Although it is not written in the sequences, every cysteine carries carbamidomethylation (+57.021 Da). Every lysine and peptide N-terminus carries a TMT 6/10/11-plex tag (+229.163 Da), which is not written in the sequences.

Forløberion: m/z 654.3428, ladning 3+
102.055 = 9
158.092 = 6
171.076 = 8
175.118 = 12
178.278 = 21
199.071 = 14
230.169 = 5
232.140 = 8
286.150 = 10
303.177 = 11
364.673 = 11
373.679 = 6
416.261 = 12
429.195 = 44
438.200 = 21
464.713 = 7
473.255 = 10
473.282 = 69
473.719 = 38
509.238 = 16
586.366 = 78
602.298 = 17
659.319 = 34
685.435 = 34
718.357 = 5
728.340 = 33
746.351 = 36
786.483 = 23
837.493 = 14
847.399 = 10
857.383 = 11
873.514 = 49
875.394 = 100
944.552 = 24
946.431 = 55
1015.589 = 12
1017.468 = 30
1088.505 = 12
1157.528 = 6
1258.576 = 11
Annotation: 102.06 (imm. E) | 158.09 (y1-NH3) | 175.12 (y1) | 230.17 (intact tag) | 232.14 (y2) | 286.15 (y3-NH3) | 303.18 (y3) | 416.26 (y4) | 473.26 (b2) | 473.28 (y5) | 586.37 (y6) | 602.30 (b3) | 659.32 (b4) | 685.44 (y7) | 718.36 (a5) | 728.34 (b5-H2O) | 746.35 (b5) | 786.48 (y8) | 847.40 (a6) | 857.38 (b6-H2O) | 873.51 (y9) | 875.39 (b6) | 944.55 (y10) | 946.43 (b7) | 1015.59 (y11) | 1017.47 (b8) | 1088.51 (b9) | 1157.53 (b10-H2O) | 1258.58 (b11-H2O)
Call: NEEGSEAAASTVIGIAGR (firm)
Mods: only the fixed ones
Theoretical neutral mass: 1960.0064 Da
Precursor mass error: +0.1 ppm
Matched intensity: 78%
Order taken from the database: N1-E2

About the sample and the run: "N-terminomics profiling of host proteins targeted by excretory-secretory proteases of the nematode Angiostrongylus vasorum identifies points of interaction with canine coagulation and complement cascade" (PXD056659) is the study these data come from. Species listed for the study: Canis lupus familiaris and Angiostrongylus vasorum. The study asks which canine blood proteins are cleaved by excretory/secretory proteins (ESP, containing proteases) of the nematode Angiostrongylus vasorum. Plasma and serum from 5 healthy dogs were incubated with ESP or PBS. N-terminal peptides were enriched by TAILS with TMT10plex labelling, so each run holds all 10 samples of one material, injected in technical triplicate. The sample: material: serum; health: healthy; tmt channels: Angiostrongylus vasorum ESP-treated and PBS control, 5 dogs each; extract: post-polymer N-terminal peptides (TAILS). Proteins were cut into peptides with trypsin. The spectra come from Orbitrap Fusion Lumos, and fragmentation was by HCD.